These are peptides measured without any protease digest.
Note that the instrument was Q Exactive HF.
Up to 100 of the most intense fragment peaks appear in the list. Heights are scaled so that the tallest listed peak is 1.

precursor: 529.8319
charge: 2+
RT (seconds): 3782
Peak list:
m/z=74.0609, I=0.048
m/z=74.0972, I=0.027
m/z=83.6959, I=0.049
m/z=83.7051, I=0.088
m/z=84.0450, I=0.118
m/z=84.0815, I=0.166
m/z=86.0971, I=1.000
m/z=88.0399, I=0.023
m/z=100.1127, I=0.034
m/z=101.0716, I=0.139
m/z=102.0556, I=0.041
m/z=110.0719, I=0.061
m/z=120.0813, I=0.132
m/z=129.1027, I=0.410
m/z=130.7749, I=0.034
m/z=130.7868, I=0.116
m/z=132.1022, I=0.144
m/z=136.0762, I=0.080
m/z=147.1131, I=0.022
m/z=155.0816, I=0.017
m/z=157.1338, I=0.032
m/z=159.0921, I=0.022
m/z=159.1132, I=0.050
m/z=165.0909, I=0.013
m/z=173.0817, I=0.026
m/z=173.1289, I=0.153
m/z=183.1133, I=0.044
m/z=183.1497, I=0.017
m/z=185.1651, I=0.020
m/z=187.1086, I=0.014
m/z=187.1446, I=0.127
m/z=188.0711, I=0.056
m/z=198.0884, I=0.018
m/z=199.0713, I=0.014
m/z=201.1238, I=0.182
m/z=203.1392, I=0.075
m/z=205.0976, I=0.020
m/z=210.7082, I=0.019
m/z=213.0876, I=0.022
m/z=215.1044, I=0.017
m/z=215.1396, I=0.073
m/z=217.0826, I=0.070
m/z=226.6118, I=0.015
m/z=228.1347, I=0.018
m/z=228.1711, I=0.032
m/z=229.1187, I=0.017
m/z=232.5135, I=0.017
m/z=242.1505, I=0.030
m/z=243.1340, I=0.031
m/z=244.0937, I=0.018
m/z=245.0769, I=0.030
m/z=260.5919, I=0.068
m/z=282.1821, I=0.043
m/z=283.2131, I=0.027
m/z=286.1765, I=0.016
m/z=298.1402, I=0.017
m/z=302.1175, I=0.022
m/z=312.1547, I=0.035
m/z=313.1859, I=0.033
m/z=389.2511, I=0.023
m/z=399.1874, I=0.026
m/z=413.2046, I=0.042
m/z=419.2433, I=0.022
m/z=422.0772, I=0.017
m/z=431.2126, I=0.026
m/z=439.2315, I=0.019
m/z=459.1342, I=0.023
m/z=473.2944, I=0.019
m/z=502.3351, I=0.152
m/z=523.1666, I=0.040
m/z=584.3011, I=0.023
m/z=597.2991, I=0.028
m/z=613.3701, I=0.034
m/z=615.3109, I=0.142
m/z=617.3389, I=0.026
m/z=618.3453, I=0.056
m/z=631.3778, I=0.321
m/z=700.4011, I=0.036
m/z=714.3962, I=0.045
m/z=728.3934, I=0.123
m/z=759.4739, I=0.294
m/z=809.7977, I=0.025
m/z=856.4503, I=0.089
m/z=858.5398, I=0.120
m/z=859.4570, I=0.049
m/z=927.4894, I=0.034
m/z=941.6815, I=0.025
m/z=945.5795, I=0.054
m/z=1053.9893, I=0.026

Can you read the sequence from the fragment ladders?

The neutral mass of the precursor (m/z 529.8319, 2+) is 1057.649 Da.

The y ladder begins at 19.018 (water plus a proton) and is read from the C-terminus:
y1 132.1022: +113.0844 = L/I
y3 389.2511: +257.1489 = a gap, perhaps E + K, or R + T
y4 502.3351: +113.0840 = L/I
y5 631.3778: +129.0427 = E
y6 759.4739: +128.0961 = K
y7 858.5398: +99.0659 = V
y8 945.5795: +87.0397 = S
End of the y ladder to MH+: 113.08 = L/I

These singly charged ions give only part of the sequence: LSVKEL[257.1489]L. Mass does not tell L from I, so L stands for either.

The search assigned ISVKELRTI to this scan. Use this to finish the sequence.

257.1489 = RT (calculated 257.149)
Calculated mass 1057.650 Da; observed 1057.649 Da.

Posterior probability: 99%
Fragment ions:
* 74.0609 = T immonium
* 84.0450 = E-H2O immonium
* 84.0815 = K-NH3 immonium
* 86.0971 = L/I immonium
* 102.0556 = E immonium
* 132.1022 = y1
* 159.1132 = int. SV-CO
* 173.1289 = a2
* 183.1133 = b2-H2O
* 187.1086 = int. SV
* 201.1238 = b2
* 215.1396 = y2-H2O
* 228.1711 = int. VK
* 243.1340 = int. EL
* 282.1821 = b3-H2O
* 389.2511 = y3
* 473.2944 = y8++
* 502.3351 = y4
* 613.3701 = y5-H2O
* 631.3778 = y5
* 759.4739 = y6
* 858.5398 = y7
* 945.5795 = y8